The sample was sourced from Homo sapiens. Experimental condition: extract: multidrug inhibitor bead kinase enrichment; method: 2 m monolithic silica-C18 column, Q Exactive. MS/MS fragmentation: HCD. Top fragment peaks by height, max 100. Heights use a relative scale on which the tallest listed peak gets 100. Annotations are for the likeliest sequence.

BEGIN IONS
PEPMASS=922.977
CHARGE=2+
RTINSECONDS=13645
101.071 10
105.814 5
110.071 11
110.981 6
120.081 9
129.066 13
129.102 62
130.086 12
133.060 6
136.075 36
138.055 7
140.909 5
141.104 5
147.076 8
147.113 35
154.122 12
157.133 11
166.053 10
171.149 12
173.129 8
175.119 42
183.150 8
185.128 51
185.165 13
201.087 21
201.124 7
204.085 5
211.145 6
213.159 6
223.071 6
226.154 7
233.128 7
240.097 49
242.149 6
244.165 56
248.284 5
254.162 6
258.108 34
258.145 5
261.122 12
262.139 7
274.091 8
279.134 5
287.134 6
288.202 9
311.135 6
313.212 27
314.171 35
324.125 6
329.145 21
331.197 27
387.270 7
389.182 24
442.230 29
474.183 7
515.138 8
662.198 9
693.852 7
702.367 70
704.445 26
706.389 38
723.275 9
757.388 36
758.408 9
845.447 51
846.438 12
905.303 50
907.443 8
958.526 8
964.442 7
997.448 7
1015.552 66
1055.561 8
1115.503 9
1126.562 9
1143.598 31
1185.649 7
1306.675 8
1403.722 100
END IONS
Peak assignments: 101.071 imm Q | 136.075 imm Y | 157.133 a2 | 173.129 int(LS-CO) | 175.119 y1 | 185.128 b2 | 185.165 int(VL-CO) | 201.087 int(AE) | 201.124 int(LS) | 213.159 int(VL) | 233.128 int(PY-CO) | 240.097 int(EQ-H2O) | 258.108 int(EQ) | 258.145 int(GLS) | 261.122 int(PY) | 288.202 y2 | 311.135 int(AEQ-H2O) | 314.171 b3 | 329.145 int(AEQ) | 387.270 y3 | 389.182 int(QPY) | 442.230 b4 | 693.852 y12-NH3++ | 702.367 y12++ | 757.388 y13-H2O++ | 758.408 y6 | 845.447 y7 | 958.526 y8 | 1015.552 y9 | 1143.598 y10 | 1306.675 y11 | 1403.722 y12
Suggested sequence: LAEQPYQGLSNEQVLR, near certain
Elemental formula: C80H129N23O27 | Matched intensity: 57% | Backbone bonds with an ion: 12 of 15 | Species: Homo sapiens | Neutral mass: 1843.939 Da | Residues whose order the peaks leave open: L1-A2, N11-Q13